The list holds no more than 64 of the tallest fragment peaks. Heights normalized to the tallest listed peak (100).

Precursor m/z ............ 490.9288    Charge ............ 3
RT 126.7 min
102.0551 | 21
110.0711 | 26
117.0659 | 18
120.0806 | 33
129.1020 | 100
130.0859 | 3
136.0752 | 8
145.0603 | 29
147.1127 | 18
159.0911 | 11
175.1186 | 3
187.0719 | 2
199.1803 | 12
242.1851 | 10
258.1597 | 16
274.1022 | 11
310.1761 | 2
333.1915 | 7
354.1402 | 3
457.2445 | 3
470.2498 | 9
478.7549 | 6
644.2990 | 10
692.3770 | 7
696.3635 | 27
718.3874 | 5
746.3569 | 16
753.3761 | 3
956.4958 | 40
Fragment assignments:
147.1127	y_1
333.1915	y_2
470.2498	y_3
746.3569	y_5
956.4958	y_7
478.7549	y_7^2
692.3770	y_11^2
145.0603	b_2
274.1022	b_3
129.1020	y_1-H2O
130.0859	y_1-NH3
117.0659	a_2
187.0719	int(GE)
242.1851	int(LK)
102.0551	imm. E
110.0711	imm. H
120.0806	imm. F
159.0911	imm. W
Rank 1: SGELKPIFEHWK, probability 99%
Modifications: none; Precursor error: -1.4 ppm; Matched intensity: 80%; Cleavages seen: 8 of 11; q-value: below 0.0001; From protein: Uncharacterized protein (PP_0521, Q88QH2); Residues: 224-235; Organism: Pseudomonas putida; Precursor neutral mass: 1469.765 Da; Stretches of unproven order: L4-K5, P6-I7, F8-E9

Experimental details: The origin of the sample is Pseudomonas putida KT2440. Cleaved with trypsin. The measurements were made on LTQ Orbitrap XL.